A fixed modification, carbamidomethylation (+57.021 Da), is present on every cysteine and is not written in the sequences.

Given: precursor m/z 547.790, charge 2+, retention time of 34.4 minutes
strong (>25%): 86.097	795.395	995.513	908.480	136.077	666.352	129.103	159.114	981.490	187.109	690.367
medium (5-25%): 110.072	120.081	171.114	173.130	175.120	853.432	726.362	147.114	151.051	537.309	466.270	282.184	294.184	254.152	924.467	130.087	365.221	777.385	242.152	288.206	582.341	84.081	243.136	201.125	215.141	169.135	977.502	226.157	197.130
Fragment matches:
84.081 → K-NH3 immonium
86.097 → L/I immonium
120.081 → F immonium
129.103 → y1-H2O
130.087 → y1-NH3
147.114 → y1
159.114 → a2
173.130 → SI-CO internal
187.109 → b2
201.125 → SI internal
215.141 → IE-CO internal
243.136 → IE internal
282.184 → b3-H2O
294.184 → y2
365.221 → y3
466.270 → y4
537.309 → y5
666.352 → y6
777.385 → y7-H2O
795.395 → y7
908.480 → y8
977.502 → y9-H2O
995.513 → y9
Candidate: VSIEEATAFK
Estimated confidence: firm
PTMs: none
Bonds covered: 9 of 9
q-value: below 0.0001
Precursor neutral mass: 1093.565 Da
Stretches of unproven order: none

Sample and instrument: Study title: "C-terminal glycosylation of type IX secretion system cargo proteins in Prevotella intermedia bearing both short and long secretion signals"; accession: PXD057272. The sample under study is from Prevotella intermedia ATCC 25611 = DSM 20706. Conditions of this sample: strain: ATCC 25611; medium: brain-heart infusion and tryptic soy broth with hemin, vitamin K and cysteine; time: 24 h growth. Protease used: trypsin. Spectra from Orbitrap Fusion Lumos.